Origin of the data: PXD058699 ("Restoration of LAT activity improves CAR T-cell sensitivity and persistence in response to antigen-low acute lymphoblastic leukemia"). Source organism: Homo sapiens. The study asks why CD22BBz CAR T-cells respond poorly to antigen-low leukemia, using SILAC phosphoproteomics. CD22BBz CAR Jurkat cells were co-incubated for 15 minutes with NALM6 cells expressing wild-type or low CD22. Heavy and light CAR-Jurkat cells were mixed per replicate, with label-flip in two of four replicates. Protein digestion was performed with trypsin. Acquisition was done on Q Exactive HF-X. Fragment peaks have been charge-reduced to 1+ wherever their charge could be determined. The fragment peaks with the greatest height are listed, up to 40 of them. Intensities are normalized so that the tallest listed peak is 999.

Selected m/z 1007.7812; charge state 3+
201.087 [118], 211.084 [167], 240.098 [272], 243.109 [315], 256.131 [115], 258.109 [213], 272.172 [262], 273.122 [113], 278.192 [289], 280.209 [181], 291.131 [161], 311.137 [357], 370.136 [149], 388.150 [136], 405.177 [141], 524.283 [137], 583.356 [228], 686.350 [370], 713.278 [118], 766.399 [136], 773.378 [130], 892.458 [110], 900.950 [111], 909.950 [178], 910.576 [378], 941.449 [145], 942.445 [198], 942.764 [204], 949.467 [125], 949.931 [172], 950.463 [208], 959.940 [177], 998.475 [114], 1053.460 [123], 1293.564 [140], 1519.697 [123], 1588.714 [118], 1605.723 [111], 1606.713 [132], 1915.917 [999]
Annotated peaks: 240.098 b2-H2O; 256.131 internal PAS; 258.109 b2; 273.122 y3-H2O; 291.131 y3; 311.137 b3-H2O; 388.150 y4-NH3; 405.177 y4; 524.283 internal PALNQ; 686.350 y7; 713.278 b7-H2O; 773.378 y8; 998.475 y11
Putative peptide: EQAEGSEPTSGTEGPEHSVNGPASPALNQGS (confidence 60%)
Neutral mass: 3020.322 Da